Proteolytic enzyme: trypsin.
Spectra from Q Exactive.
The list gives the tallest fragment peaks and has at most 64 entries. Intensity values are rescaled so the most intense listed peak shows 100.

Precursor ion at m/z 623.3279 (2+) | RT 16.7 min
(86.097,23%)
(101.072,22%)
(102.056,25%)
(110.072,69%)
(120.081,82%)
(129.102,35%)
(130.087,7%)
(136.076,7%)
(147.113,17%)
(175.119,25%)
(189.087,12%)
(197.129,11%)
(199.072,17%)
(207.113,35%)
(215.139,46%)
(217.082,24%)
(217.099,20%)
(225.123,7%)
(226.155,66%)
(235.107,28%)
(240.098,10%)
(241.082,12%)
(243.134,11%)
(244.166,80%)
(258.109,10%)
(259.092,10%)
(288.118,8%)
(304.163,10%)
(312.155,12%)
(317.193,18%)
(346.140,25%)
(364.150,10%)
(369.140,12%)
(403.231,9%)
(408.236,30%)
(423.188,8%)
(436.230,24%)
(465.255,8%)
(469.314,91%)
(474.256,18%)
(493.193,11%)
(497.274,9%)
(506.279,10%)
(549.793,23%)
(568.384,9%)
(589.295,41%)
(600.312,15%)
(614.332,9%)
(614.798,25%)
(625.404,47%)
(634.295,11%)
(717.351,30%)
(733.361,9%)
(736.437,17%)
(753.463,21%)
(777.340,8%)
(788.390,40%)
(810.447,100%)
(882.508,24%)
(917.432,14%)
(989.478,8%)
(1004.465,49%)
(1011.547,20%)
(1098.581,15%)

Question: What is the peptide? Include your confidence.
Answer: FSEEQGVPKPK [0.99]

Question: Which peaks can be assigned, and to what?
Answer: 469.314 is y4+ | 120.081 is immonium F | 244.166 is y2+ | 226.155 is y2-H2O+ | 625.404 is y6+ | 129.102 is y1-H2O+ | 207.113 is a2+ | 235.107 is b2+ | 102.056 is immonium E | 346.140 is b3-H2O+ | 217.082 is int. SE | 882.508 is y8+ | 549.793 is y10++ | 101.072 is immonium Q | 753.463 is y7+ | 1011.547 is y9+ | 217.099 is b2-H2O+ | 199.072 is int. SE-H2O | 736.437 is y7-NH3+ | 147.113 is y1+ | 1098.581 is y10+ | 189.087 is int. SE-CO | 241.082 is int. EE-H2O | 197.129 is int. VP | 493.193 is b4+ | 259.092 is int. EE | 506.279 is y9++ | 258.109 is int. EQ | 240.098 is int. EQ-H2O | 364.150 is b3+ | 497.274 is y9-H2O++ | 568.384 is y5+ | 777.340 is b7+ | 130.087 is y1-NH3+
Probably co-isolated: ELSEAQGEVER [z=2] - 175.119 is y1+ | 243.134 is b2+ | 304.163 is y2+ | 403.231 is y3+ | 589.295 is y5+ | 717.351 is y6+ | 788.390 is y7+ | 917.432 is y8+ | 1004.465 is y9+